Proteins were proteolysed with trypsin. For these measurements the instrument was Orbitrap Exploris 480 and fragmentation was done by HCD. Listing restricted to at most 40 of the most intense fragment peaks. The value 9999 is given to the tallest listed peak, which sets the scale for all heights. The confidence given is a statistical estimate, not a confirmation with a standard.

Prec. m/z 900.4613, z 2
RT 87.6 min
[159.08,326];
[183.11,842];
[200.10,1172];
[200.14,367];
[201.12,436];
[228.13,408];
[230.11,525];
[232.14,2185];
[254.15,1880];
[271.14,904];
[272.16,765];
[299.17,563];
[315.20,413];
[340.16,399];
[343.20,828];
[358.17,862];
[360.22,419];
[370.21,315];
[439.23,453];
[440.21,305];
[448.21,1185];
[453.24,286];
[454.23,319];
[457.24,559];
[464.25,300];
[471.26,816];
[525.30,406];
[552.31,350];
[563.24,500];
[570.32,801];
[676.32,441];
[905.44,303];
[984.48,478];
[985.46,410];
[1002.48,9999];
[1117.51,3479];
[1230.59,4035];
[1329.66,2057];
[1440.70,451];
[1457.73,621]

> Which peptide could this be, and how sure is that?
* LSAAQVIDPTQLDTDGR, probability 99%

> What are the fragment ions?
232.14 = y2 | 448.21 = y4 | 563.24 = y5 | 676.32 = y6 | 905.44 = y8 | 1002.48 = y9 | 1117.51 = y10 | 1230.59 = y11 | 1329.66 = y12 | 1457.73 = y13 | 201.12 = b2 | 272.16 = b3 | 343.20 = b4 | 471.26 = b5 | 570.32 = b6 | 984.48 = y9-H2O | 985.46 = y9-NH3 | 1440.70 = y13-NH3 | 183.11 = b2-H2O | 254.15 = b3-H2O | 453.24 = b5-H2O | 454.23 = b5-NH3 | 552.31 = b6-H2O | 315.20 = a4 | 159.08 = internal SA | 200.10 = internal AQ | 200.14 = internal QV-CO | 228.13 = internal QV | 230.11 = internal TQ | 271.14 = internal AAQ | 299.17 = internal AQV | 358.17 = internal SAAQ | 370.21 = internal AAQV

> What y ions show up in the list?
y2, y4, y5, y6, y8, y9, y10, y11, y12 and y13.

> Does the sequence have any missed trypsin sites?
It has none.

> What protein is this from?
Transcription elongation factor GreA (greA, Q1LLA5), residues 84 to 100.